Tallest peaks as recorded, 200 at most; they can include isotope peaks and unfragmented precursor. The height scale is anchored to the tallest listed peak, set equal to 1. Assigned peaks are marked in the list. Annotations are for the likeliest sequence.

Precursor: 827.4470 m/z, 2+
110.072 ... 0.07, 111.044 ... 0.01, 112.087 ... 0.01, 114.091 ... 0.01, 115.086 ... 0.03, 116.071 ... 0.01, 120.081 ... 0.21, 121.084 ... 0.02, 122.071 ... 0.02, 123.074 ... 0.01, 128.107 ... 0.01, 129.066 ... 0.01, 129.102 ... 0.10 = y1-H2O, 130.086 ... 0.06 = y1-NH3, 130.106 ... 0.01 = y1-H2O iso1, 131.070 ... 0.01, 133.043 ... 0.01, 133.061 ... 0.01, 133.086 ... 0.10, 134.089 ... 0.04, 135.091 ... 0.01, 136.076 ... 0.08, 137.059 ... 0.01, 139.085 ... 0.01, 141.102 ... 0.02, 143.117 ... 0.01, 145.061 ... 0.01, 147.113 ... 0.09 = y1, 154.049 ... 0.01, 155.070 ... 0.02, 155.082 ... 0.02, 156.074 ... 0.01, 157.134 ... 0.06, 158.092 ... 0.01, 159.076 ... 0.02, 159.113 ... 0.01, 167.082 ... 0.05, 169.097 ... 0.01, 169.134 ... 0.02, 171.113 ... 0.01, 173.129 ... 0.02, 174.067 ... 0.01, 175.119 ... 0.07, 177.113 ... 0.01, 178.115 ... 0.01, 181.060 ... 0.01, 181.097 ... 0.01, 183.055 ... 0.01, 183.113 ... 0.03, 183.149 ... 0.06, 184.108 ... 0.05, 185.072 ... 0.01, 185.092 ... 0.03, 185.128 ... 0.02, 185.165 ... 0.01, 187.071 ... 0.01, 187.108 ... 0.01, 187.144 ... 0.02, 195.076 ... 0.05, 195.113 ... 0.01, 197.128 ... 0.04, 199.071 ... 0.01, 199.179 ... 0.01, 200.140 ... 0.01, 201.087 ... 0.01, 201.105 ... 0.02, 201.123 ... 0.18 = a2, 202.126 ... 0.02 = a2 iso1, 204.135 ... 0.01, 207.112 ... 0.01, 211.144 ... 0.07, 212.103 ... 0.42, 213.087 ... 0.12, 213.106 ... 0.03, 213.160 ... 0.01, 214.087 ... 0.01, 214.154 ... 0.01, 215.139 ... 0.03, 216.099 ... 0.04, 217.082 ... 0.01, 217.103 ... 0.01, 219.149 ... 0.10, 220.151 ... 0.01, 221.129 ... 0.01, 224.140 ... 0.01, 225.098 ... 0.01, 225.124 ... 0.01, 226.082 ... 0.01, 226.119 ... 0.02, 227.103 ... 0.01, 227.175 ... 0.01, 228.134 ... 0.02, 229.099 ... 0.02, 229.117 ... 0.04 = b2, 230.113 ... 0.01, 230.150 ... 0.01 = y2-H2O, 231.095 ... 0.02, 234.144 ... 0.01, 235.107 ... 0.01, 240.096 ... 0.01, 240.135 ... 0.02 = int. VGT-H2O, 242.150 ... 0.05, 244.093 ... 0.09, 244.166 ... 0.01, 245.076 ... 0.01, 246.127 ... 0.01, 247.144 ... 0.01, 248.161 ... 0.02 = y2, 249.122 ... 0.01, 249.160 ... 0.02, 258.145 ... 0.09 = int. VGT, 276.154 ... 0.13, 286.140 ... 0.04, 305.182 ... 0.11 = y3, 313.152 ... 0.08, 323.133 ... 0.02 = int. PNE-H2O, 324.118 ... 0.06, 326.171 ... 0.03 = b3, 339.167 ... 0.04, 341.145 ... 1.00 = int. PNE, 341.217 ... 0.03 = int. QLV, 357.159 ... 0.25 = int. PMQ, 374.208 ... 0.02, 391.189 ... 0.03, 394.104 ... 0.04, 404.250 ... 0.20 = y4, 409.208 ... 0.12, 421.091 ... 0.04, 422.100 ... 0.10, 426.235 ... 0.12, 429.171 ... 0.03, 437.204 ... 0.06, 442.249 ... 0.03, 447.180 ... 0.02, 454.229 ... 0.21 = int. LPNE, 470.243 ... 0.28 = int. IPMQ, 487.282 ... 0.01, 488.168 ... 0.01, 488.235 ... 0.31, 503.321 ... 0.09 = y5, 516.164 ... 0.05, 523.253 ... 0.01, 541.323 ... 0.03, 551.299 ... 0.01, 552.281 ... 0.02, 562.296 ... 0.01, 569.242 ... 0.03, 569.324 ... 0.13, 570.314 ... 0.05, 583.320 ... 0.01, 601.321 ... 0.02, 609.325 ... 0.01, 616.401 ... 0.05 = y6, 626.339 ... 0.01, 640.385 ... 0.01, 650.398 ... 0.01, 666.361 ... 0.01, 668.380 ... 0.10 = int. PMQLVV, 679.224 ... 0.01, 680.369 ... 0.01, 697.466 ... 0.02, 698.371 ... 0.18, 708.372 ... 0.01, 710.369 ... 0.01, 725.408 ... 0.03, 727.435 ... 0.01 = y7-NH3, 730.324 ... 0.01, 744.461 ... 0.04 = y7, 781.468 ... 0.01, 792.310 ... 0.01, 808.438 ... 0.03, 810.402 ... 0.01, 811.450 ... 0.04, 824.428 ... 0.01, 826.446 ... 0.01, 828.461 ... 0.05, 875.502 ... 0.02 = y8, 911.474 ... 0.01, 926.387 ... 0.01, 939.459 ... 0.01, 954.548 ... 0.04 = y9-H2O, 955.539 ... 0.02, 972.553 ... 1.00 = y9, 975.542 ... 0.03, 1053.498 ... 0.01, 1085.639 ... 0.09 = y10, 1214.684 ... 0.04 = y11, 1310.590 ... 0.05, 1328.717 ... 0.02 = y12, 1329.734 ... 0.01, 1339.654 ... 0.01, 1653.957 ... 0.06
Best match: DLPNEIPMQLVVGTK - 99%
Modified residues: none | Calculated mass: 1652.8807 Da | Mass error: -0.8 ppm | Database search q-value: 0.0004 | Source protein: Protein lin-9 homolog isoform X1 (LOC118263932, A0A9R0CX13) | Species: Spodoptera frugiperda | Neutral mass: 1652.879 Da | Residues whose order the peaks leave open: D1-L2

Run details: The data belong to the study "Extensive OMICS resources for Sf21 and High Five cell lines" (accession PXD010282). The study covers Spodoptera frugiperda and Trichoplusia ni. Experimental condition: strain: Sf21; material: cells; extract: tryptic peptides, high pH reversed-phase prefractionated; method: MaxQuant Andromeda peak list, HCD FTMS. Cleaved with trypsin. Multiply charged fragments may be listed at their singly charged m/z, since the data were charge-deconvoluted.